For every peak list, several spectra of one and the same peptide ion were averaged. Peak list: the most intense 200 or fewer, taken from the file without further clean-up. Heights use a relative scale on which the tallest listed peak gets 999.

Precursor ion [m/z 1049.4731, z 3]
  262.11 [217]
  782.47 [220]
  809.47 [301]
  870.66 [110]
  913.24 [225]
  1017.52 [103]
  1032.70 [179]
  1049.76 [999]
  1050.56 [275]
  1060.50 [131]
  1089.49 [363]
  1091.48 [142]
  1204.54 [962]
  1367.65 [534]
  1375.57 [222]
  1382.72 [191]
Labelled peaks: 262.11 = y2, 913.24 = b8, 1060.50 = b9, 1089.49 = y11, 1204.54 = y12, 1367.65 = y13, 1375.57 = b12
Leading candidate: YAPDEVHTFN[Deamidated]SLLQYYDGEADMPGGLSR [90%]
Elemental formula: C139H200N34O48S
Explained intensity: 51%
Backbone bonds with an ion: 7 of 27
Order not shown by the fragments: Y1-T8, N10-L12, L13-Y15, G18-L26, S27-R28

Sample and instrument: Sample species: Escherichia coli. The peptide ions were fragmented by HCD. Expect fragment mass errors of up to 0.5 m/z.